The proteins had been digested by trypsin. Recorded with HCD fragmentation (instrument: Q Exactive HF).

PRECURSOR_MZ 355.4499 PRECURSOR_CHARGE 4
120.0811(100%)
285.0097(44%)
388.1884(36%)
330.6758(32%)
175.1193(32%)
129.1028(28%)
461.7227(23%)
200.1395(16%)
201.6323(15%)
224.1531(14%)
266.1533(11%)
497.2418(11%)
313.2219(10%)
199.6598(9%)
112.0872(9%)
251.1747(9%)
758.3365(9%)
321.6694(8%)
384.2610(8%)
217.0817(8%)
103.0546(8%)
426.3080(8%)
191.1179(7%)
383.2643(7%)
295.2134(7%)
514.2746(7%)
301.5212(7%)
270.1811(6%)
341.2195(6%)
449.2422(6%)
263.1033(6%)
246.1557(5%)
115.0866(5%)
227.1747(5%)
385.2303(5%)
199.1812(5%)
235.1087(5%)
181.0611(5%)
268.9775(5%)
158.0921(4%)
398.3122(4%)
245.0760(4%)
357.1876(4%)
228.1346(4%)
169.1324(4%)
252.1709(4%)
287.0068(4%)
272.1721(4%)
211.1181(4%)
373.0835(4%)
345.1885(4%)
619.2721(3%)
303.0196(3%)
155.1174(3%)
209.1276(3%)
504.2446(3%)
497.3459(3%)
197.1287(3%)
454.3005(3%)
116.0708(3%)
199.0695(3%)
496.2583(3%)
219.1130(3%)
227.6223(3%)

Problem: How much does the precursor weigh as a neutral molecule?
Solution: The expression (m/z − 1.00728) × 4 evaluates to 1417.770 Da.

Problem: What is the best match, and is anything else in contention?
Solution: AKIIAFDEEARR
Confidence in the match: 0.99

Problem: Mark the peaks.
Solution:
- 175.1193: y1+
- 201.6323: y3++
- 266.1533: y4++
- 330.6758: y5++
- 388.1884: y6++
- 461.7227: y7++
- 497.2418: y8++
- 200.1395: b2+
- 313.2219: b3+
- 426.3080: b4+
- 497.3459: b5+
- 158.0921: y1-NH3+
- 385.2303: y3-NH3+
- 514.2746: y4-NH3+
- 321.6694: y5-H2O++
- 758.3365: y6-NH3+
- 295.2134: b3-H2O+
- 398.3122: a4+
- 191.1179: internal AF-CO
- 199.1812: internal II-CO
- 217.0817: internal DE-CO
- 219.1130: internal AF
- 227.1747: internal II
- 235.1087: internal FD-CO
- 245.0760: internal DE
- 263.1033: internal FD
- 357.1876: internal EAR
- 112.0872: imm R-NH3
- 120.0811: imm F